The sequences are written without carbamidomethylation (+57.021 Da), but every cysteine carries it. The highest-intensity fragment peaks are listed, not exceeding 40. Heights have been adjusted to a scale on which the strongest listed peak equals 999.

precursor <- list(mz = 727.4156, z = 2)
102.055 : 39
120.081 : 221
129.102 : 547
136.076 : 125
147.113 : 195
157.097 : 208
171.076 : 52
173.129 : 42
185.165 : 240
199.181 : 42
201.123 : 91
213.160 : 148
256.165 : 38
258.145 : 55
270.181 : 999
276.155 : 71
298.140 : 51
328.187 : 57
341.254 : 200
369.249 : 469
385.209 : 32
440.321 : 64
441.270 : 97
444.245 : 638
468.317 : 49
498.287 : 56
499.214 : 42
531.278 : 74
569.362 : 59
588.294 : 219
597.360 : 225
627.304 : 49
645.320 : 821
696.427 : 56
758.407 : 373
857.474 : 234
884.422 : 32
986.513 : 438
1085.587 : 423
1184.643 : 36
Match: GVLVVEVIGGSPAEK (prob. 99%)
Modifications: none | Formula: C65H112N16O21 | Calculated monoisotopic mass: 1452.8188 Da | Precursor mass error: -1.5 ppm | Intensity explained: 90% | Cleavages seen: 12 of 14 | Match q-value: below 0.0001 | From protein: Putative 2-alkenal reductase (NVIE_011300, A0A060HP70) | Organism: Nitrososphaera viennensis | Observed mass: 1452.817 Da
Peak identities: 102.06 Imm-E, 129.10 a_2, 147.11 y_1, 157.10 b_2, 185.17 VL-CO internal, 213.16 VL internal, 258.15 y_2-H2O, 270.18 b_3, 276.16 y_2, 298.14 PAE internal, 328.19 VVE internal, 341.25 a_4, 369.25 b_4, 440.32 a_5, 441.27 LVVE internal, 444.25 y_4, 468.32 b_5, 531.28 y_5, 569.36 a_6, 588.29 y_6, 597.36 b_6, 627.30 y_7-H2O, 645.32 y_7, 696.43 b_7, 758.41 y_8, 857.47 y_9, 986.51 y_10, 1085.59 y_11, 1184.64 y_12

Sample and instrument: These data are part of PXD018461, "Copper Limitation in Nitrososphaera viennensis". Source organism: Nitrososphaera viennensis EN76. Biomass filtered, bead-beating lysis, TRIzol protein extraction, methanol/acetone wash, in-solution Lys-C/trypsin digestion, desalting; 0.5 µg peptides on EASY-Spray C18, label-free DDA HCD on Q Exactive Plus. Conditions of this sample: strain: EN76; material: cells; treatment: copper limitation (TETA chelator); time: 13 days; extract: TRIzol protein extract. The proteins had been digested by trypsin. MS instrument: Q Exactive Plus. Fragment m/z values are singly charged equivalents where a charge could be assigned, and as recorded otherwise.